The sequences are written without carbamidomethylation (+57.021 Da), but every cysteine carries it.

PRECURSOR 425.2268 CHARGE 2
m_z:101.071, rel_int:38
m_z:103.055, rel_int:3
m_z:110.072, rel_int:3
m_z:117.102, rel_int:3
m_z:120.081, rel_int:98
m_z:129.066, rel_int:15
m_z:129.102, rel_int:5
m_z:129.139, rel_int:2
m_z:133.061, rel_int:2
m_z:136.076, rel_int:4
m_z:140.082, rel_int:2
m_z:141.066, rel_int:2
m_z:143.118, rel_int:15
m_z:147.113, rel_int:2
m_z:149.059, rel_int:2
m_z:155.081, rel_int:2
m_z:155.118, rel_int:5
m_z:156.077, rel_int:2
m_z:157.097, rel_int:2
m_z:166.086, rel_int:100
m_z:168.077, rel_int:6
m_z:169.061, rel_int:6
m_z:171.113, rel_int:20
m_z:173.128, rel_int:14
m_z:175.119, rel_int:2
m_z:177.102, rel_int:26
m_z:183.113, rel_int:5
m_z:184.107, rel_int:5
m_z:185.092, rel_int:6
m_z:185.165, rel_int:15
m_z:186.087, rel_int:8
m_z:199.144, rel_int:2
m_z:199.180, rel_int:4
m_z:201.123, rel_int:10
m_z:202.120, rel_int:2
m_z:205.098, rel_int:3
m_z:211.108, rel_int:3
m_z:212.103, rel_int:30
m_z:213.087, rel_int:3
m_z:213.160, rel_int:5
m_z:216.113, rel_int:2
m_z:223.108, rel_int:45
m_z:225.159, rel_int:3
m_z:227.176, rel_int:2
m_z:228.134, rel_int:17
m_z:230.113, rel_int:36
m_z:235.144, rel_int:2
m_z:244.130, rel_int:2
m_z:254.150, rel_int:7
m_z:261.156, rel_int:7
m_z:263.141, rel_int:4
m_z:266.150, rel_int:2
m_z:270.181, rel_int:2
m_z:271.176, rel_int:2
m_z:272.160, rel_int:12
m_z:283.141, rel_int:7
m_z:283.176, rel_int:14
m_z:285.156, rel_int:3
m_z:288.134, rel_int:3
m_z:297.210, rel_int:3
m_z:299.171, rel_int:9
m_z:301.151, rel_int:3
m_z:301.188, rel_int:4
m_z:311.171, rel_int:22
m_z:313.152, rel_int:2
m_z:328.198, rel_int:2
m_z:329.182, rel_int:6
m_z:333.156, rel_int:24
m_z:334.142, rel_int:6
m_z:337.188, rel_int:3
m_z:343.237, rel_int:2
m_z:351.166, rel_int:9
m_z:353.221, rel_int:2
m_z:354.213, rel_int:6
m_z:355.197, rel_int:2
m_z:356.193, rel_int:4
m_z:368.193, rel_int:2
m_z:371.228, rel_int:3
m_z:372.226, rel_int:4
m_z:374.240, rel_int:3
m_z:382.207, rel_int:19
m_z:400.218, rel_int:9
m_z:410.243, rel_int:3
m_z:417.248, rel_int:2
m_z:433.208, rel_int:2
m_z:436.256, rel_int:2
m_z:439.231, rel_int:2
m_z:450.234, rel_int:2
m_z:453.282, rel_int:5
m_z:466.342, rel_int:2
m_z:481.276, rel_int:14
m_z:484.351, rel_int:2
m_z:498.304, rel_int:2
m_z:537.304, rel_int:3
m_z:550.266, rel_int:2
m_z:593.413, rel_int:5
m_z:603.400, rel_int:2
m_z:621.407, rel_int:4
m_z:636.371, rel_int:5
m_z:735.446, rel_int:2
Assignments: {"y1": 166.086, "y2": 223.108, "y3": 351.166, "y4": 450.234, "b2": 129.066, "b3": 230.113, "b4": 329.182, "b5": 400.218, "y2-H2O": 205.098, "y3-H2O": 333.156, "y3-NH3": 334.142, "y4-NH3": 433.208, "b3-H2O": 212.103, "b4-H2O": 311.171, "b5-H2O": 382.207, "b6-H2O": 481.276, "a2": 101.071, "a3": 202.120, "a4": 301.188, "a5": 372.226, "internal-VA-CO": 143.118, "internal-VA": 171.113, "internal-TV-CO": 173.128, "internal-TV-H2O": 183.113, "internal-QG": 186.087, "internal-TV": 201.123, "internal-VQ": 228.134, "internal-ATV-H2O": 254.150, "internal-VAV": 270.181, "internal-ATV": 272.160, "internal-VQG": 285.156, "internal-AVQ": 299.171, "internal-AVQG": 356.193, "internal-TVAV": 371.228, "immonium F": 120.081}
Putative peptide: GATVAVQGF
Assignment confidence: near certain, 99%
Mods: none
Molecular formula: C38H60N10O12
Matched intensity: 72%
Bonds covered: 7 of 8
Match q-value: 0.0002
Peptide ends: one end was not made by the enzyme

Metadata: The digesting enzyme was trypsin. Note that the data were acquired on Q Exactive HF with HCD fragmentation.